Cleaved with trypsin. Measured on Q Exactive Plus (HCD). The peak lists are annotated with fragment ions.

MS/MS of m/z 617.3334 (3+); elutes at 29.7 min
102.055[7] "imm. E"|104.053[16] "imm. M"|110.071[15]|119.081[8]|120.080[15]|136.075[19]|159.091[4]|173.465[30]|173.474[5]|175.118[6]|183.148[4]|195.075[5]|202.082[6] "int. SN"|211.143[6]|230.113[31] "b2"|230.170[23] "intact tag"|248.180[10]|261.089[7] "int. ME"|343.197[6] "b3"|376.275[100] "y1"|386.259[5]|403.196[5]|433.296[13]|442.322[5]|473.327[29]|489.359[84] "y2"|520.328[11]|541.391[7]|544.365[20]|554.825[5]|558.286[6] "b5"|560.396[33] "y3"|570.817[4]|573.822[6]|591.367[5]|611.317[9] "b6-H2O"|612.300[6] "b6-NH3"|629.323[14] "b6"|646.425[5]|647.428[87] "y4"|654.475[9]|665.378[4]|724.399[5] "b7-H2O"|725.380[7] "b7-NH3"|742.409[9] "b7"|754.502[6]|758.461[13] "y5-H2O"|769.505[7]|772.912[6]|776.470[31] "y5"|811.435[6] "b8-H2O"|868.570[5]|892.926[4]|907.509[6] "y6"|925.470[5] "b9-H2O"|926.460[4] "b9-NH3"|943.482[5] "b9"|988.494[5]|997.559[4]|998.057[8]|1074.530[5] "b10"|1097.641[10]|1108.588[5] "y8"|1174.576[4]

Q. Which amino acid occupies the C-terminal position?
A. Residue: lysine (K).

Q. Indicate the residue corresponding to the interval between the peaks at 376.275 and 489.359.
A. The two peaks differ by 113.084; this matches leucine or isoleucine (L/I), residue mass 113.084.

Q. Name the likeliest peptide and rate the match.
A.
1. TQLNTALSNMESALK[TMT6plex] (0.99)

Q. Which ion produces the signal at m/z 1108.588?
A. Identity of m/z 1108.588: y8 - the last 8 residues (SNMESALK), charge 1+.